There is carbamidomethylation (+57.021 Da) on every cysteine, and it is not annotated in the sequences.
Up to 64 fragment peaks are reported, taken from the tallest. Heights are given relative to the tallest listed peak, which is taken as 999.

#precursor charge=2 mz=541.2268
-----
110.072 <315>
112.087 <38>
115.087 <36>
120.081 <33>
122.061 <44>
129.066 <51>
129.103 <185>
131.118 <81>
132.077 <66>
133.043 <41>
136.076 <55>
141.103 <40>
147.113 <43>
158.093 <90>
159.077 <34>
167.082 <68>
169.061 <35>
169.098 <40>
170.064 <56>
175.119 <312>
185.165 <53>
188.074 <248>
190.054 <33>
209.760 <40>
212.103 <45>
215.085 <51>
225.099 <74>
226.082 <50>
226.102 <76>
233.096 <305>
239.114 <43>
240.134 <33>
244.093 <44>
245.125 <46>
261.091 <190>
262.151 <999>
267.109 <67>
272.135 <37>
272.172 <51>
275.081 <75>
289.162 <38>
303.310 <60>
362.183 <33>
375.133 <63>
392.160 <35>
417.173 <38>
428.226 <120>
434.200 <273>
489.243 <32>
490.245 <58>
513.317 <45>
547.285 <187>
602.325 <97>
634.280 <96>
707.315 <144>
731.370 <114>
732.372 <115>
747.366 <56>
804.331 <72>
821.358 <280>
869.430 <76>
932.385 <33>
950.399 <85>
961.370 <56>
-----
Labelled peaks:
175.119,y1 +R
262.151,y2 +S
434.200,y4 +GD
547.285,y5 +L
707.315,y6 +C
821.358,y7 +N
950.399,y8 +E
261.091,b2 +ME
375.133,b3 +N
158.093,y1-17
245.125,y2-17
417.173,y4-17
804.331,y7-17
932.385,y8-18
233.096,a2
226.082,internal-EN-18
244.093,internal-EN
275.081,internal-NC
112.087,imm R-17
133.043,imm C(cam)
Candidate: MENCLGDSR (0.99)
Molecular formula: C40H68N14O17S2
Precursor mass error: +5.7 ppm
Intensity explained: 52%
Bonds covered: 7 of 8
Organism: Mus musculus
Stretches of unproven order: G6-D7

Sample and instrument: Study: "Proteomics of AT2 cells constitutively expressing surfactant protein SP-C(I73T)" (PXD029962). In terms of species, the sample is from Mus musculus. Sample conditions: strain: C57BL/6J; material: isolated lung alveolar type 2 cells; genotype: Sftpc I73T knock-in (I73T/CreERT). Digestion of the proteins employed trypsin. Data were collected with HCD fragmentation on Q Exactive HF.